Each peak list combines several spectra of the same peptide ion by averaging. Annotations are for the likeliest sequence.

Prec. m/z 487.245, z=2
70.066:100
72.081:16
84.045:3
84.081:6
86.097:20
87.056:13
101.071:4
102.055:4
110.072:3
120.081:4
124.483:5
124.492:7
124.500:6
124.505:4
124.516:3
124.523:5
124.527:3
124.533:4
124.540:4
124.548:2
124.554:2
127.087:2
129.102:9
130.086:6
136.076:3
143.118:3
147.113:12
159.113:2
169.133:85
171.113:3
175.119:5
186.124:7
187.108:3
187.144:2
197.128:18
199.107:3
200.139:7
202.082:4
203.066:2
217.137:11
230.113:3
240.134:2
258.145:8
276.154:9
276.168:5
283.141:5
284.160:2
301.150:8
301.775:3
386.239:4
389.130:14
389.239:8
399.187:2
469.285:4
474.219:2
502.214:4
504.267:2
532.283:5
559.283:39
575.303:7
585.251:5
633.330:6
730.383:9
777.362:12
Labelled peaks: 70.07 -> imm. P, 72.08 -> imm. V, 84.05 -> imm. E-H2O, 84.08 -> imm. K-NH3, 86.10 -> imm. L/I, 102.06 -> imm. E, 129.10 -> y1-H2O, 130.09 -> y1-NH3, 147.11 -> y1, 159.11 -> internal VS-CO, 169.13 -> a2, 187.11 -> internal VS, 197.13 -> b2, 203.07 -> internal SD, 258.15 -> y2-H2O, 276.15 -> y2, 284.16 -> b3, 389.13 -> internal SDAD, 389.24 -> y3, 399.19 -> b4, 504.27 -> y4, 575.30 -> y5, 585.25 -> b6, 777.36 -> y7
Candidate sequences:
* PVSDADIEK | 0.99
Modified residues: none | Share of listed intensity explained: 62% | Bond coverage: 7 of 8 | Taxon: Escherichia coli | Order not shown by the fragments: P1-V2

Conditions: The biological source of the sample is Escherichia coli. Precursor fragmentation: HCD.